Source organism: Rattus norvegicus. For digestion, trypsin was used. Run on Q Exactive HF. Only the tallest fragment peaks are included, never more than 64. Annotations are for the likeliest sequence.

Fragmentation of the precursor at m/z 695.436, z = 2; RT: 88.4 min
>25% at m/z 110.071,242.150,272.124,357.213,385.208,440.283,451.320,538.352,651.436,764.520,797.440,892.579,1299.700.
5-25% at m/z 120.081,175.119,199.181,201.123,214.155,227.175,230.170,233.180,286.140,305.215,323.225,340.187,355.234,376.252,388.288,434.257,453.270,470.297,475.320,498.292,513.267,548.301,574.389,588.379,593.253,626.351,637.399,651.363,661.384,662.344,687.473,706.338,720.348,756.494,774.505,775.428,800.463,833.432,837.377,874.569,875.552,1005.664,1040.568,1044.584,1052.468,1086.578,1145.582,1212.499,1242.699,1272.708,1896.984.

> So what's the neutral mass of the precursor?
With 1.00728 as the proton mass, (m/z − 1.00728) × 2 = 1388.857 Da.

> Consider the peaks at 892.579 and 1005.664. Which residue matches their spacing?
The peaks are 113.085 apart, matching leucine or isoleucine (L/I) with residue mass 113.084.

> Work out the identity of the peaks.
y1+ +K(tmtpro) 451.32, y2+ +S 538.35, y3+ +I 651.44, y4+ +I 764.52, y5+ +Q 892.58, y6+ +I 1005.66, b3+ +VGD 272.12, b4+ +I 385.21, b5+ +I 498.29, b6+ +Q 626.35, y5-H2O+ 874.57, y5-NH3+ 875.55, a4+ 357.21, a5+ 470.30, II-CO internal 199.18, IS internal 201.12, IQ-CO internal 214.16, II internal 227.18, IQ internal 242.15, GDI internal 286.14, IIQ internal 355.23, cleaved tag 305.22

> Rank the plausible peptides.
#1 VGDIIQIISK(tmtpro) | 0.99

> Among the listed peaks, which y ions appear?
y1, y2, y3, y4, y5 and y6.

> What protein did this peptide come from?
Peripheral plasma membrane protein CASK (Cask, Q62915), residues 630 to 639.